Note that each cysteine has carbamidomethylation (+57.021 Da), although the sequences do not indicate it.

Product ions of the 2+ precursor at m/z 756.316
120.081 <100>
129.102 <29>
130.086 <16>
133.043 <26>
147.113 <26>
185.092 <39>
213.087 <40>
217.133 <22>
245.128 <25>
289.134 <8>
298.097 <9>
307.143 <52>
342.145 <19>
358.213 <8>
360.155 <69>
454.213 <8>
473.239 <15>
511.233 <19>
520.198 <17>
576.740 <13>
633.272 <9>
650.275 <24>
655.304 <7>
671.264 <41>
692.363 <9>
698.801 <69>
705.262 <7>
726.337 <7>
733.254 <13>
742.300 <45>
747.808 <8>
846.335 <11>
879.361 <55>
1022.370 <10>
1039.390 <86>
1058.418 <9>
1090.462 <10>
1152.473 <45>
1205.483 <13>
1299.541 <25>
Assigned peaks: 147.113 (y1 +K) | 307.143 (y2 +C) | 454.213 (y3 +F) | 511.233 (y4 +G) | 671.264 (y5 +C) | 742.300 (y6 +A) | 879.361 (y7 +H) | 1039.390 (y8 +C) | 520.198 (y8^2) | 1152.473 (y9 +L) | 576.740 (y9^2) | 1299.541 (y10 +F) | 650.275 (y10^2) | 698.801 (y11^2 +P) | 213.087 (b2 +DP) | 360.155 (b3 +F) | 473.239 (b4 +L) | 633.272 (b5 +C) | 1058.418 (b9) | 1205.483 (b10 +F) | 129.102 (y1-H2O) | 130.086 (y1-NH3) | 289.134 (y2-H2O) | 1022.370 (y8-NH3) | 342.145 (b3-H2O) | 185.092 (a2) | 747.808 (p-NH3^2) | 217.133 (internal-PF-CO) | 245.128 (internal-PF) | 298.097 (internal-CH) | 358.213 (internal-PFL) | 655.304 (internal-PFLCH) | 726.337 (internal-PFLCHA) | 120.081 (imm F) | 133.043 (imm C(cam))
Best candidate: DPFLCHACGFCK
Probability correct: 99%
Modified residues: only the fixed ones | Monoisotopic mass: 1510.6156 Da | Intensity explained: 95% | Backbone bonds with an ion: 11 of 11 | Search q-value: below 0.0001 | Protein match: Protein purity of essence (LOC113494523, A0A7E5VK81) | Location: 3723-3734 | Taxon: Trichoplusia ni | Order not shown by the fragments: none

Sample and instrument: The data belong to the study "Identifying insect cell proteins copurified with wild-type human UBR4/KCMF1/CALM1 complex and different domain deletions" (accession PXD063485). Organism of origin: Trichoplusia ni. Sample conditions: strain: High Five cells; material: purified recombinant human UBR4/KCMF1/CALM1 complex with copurified insect proteins; extract: HisTrap affinity and size-exclusion purification. Protein cleavage by trypsin. Acquisition: HCD on Orbitrap Exploris 480.